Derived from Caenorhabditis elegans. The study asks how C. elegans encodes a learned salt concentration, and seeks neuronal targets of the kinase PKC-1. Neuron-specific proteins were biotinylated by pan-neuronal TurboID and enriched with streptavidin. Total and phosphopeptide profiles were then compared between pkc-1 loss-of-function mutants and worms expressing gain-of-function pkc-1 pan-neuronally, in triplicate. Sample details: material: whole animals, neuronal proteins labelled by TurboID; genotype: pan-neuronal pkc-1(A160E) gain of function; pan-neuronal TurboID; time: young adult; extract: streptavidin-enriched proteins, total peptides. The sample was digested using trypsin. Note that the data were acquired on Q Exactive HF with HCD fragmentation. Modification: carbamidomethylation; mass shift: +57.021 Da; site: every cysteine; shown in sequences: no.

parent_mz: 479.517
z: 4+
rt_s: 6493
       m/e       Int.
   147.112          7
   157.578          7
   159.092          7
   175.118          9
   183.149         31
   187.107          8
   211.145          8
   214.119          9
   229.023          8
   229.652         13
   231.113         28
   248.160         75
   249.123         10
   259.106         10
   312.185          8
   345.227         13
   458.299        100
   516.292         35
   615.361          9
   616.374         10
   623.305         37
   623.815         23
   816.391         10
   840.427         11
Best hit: GKHQFLEFSGNLVPITK 90%
Modified residues: none; Chemical formula: C89H139N23O24; Matched intensity: 58%; Species: Caenorhabditis elegans
Ions assigned: y1 at 147.11 | PI-CO internal at 183.15 | PI internal at 211.15 | y4++ at 229.65 | y2 at 248.16 | y4 at 458.30 | b11++ at 623.31 | b7 at 840.43